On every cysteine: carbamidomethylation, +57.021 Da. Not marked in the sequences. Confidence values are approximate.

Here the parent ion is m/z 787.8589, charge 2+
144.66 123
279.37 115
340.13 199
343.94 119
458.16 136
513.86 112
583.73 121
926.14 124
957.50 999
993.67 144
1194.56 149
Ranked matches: {"[Gln->pyro-Glu]-QNNYDPSEQDILR": "about even"}
Annotation:
144.66 123 n/a
279.37 115 n/a
340.13 199 b(3)
343.94 119 n/a
458.16 136 n/a
513.86 112 n/a
583.73 121 n/a
926.14 124 n/a
957.50 999 y(8)
993.67 144 n/a
1194.56 149 n/a

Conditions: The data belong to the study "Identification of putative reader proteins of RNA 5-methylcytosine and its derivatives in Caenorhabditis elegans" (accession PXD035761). Sample species: Caenorhabditis elegans. The sample: material: whole worm lysate, RNA bait pulldown; time: gravid adult; medium: NGM plates with E. coli HB101. For digestion, trypsin was used. Spectra were acquired on Q Exactive. Where isotope peaks gave a fragment's charge, it was converted to its singly charged m/z.